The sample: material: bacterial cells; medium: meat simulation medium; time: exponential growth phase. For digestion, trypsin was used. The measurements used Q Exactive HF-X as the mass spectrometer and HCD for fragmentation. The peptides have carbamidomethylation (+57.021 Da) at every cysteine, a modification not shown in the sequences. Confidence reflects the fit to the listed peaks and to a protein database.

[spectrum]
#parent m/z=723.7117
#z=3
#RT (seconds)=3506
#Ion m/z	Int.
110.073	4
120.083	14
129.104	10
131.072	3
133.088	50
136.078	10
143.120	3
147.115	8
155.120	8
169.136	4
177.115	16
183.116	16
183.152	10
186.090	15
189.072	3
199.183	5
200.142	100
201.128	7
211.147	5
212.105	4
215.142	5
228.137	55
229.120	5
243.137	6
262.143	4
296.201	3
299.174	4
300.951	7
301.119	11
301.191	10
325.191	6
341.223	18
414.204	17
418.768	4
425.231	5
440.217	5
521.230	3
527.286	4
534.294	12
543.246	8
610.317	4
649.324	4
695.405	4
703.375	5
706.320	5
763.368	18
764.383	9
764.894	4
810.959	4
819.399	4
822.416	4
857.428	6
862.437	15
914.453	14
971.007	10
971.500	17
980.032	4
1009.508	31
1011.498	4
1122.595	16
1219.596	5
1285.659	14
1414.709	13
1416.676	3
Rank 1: NLINADIEYIFVNDGSKDK at M+1 - probable, 90%
Modified residues: none; Elemental formula: C96H150N24O33; Backbone bonds with an ion: 13 of 18; Residues the ladder does not order: N1-L2, A5-I7, G15-K17
What each peak is: 147.115 (y1); 262.143 (y2); 534.294 (y5); 649.324 (y6); 763.368 (y7); 862.437 (y8); 1009.508 (y9); 1122.595 (y10); 1285.659 (y11); 1414.709 (y12); 857.428 (y15²⁺); 914.453 (y16²⁺); 228.137 (b2); 341.223 (b3); 1011.498 (b18²⁺); 129.104 (y1-H2O); 200.142 (a2); 186.090 (internal NA); 201.128 (internal DI-CO); 215.142 (internal IE-CO); 229.120 (internal DI); 243.137 (internal IE); 299.174 (internal INA); 301.119 (internal NAD); 414.204 (internal INAD); 521.230 (internal DIEY); 120.083 (immonium F); 136.078 (immonium Y)